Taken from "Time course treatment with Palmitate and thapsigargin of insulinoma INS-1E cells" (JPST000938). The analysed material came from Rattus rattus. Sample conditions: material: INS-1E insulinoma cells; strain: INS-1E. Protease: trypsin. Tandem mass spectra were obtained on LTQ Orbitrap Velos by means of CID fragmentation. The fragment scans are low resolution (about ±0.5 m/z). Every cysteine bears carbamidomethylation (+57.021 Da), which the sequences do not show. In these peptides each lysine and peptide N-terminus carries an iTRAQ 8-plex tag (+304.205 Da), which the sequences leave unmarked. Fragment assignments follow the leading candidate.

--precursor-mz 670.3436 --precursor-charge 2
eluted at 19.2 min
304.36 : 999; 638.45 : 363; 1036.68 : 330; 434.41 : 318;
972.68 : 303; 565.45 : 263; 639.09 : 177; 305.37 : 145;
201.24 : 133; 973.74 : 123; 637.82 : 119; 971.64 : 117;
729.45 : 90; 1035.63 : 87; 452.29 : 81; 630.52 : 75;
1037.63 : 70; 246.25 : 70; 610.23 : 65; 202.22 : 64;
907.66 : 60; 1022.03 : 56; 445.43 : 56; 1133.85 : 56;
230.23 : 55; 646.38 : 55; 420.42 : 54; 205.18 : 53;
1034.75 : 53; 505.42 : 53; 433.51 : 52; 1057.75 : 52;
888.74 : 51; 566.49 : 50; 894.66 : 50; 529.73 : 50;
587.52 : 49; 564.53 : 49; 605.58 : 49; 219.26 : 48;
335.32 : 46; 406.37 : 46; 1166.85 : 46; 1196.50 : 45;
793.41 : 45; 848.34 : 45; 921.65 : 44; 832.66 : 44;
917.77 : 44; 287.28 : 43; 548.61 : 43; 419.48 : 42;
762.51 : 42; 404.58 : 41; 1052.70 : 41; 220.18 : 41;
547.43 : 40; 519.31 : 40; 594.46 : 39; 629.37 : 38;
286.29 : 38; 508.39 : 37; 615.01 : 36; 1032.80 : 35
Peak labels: y2+ (304.36), b6+ (1036.68), b1+ (434.41), b6+ isotope (1037.63), y5+ (646.38), a1+ (406.37), y6+ (793.41), b5+ (921.65), y2-NH3+ (287.28), y3+ (419.48), b2+ (547.43), a2+ (519.31), y5-NH3+ (629.37), y2-H2O+ (286.29)
Proposed peptides:
  EIM(ox)QVDER (almost certain)
Bonds covered: 5 of 7
From protein: Pre-mRNA-splicing factor SLU7 (Slu7, Q80ZG5)
Residues: 541-548
Measured neutral mass: 1338.673 Da